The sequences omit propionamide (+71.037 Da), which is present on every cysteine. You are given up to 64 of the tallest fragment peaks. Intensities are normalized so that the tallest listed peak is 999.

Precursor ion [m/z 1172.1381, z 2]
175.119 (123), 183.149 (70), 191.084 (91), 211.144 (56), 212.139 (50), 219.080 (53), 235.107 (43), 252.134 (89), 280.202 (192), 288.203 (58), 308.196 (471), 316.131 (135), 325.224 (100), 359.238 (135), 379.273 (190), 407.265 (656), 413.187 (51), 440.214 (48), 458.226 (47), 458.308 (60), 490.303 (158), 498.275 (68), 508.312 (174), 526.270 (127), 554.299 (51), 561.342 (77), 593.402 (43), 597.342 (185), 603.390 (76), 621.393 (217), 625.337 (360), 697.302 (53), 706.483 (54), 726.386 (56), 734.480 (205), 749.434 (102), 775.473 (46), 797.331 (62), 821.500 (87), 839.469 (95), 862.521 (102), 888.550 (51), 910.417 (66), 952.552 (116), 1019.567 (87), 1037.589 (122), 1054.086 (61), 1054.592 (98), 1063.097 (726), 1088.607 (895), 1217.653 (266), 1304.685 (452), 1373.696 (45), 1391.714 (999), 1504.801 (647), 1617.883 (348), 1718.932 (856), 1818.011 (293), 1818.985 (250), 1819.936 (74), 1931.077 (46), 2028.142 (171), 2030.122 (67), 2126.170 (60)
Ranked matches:
1. M(ox)APPLVTLLSSEPEIQYVALR: 99%
Formula: C106H175N25O32S | Monoisotopic mass: 2342.2556 Da | Share of listed intensity explained: 82% | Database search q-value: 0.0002
Peak assignments:
mz,ion
1391.714,y12
1088.607,y9
1718.932,y15
1063.097,y19^2+
407.265,internal PPLV
1504.801,y13
308.196,internal PPL
1304.685,y11
625.337,b6
1617.883,y14
1818.011,y16
1217.653,y10
621.393,internal PPLVTL
597.342,a6
508.312,internal PPLVT
2028.142,y18
316.131,b3
359.238,y3
526.270,b5
175.119,y1
952.552,b9
749.434,y6
862.521,y7
1054.592,y19-17^2+
839.469,b8
191.084,a2
252.134,b3-64
561.342,b6-64
183.149,internal PL-28
498.275,a5
1054.086,y19-18^2+
458.308,y4
288.203,y2
726.386,b7
211.144,internal PL
219.080,b2
413.187,b4
888.550,b9-64
1931.077,y17
775.473,b8-64
1373.696,y12-18

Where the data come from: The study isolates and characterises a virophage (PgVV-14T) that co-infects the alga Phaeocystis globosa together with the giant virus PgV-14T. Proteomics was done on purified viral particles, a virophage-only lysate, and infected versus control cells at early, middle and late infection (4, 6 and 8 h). Experimental condition: method: Q Exactive HF. The protease used was trypsin. Precursor fragmentation: HCD.